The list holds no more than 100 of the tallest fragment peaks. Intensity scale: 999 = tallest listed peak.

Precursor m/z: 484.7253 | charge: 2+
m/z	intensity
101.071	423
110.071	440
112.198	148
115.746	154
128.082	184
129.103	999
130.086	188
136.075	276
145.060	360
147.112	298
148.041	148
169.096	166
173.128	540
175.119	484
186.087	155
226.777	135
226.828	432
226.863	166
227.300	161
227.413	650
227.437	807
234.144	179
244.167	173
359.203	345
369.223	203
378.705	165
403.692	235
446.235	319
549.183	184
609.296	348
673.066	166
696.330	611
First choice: SGQSYSPSR 99%
Modifications: none; Mass error: +0.1 ppm; Explained intensity: 33%; Cleavages seen: 6 of 8; Protein: ATPase WRNIP1 (WRNIP1, Q96S55); Residues: 465-473; Organism: Homo sapiens; Measured neutral mass: 967.436 Da; Order not shown by the fragments: S1-G2, P7-S8
Fragment annotation: Q immonium (101.07), Y immonium (136.08), b2 (145.06), y1 (175.12), y3 (359.20), y7-H2O²⁺ (403.69), y4 (446.24), y5 (609.30), y6 (696.33)

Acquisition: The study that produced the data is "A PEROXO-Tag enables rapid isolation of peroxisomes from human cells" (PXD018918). The sample analysed here came from Homo sapiens. The study introduces a peroxisome-targeted 3XHA epitope tag (PEROXO-Tag) and an anti-HA immunoprecipitation workflow for rapid isolation of peroxisomes from HEK293T cells, characterised by proteomics. Sample conditions: strain: HEK293T; material: whole-cell lysate; extract: none (whole-cell digest); pool: Control-PEROXO and HA-PEROXO cells combined, high pH fractionated. Peptides were generated by digestion with trypsin. Acquisition instrument: Q Exactive HF-X.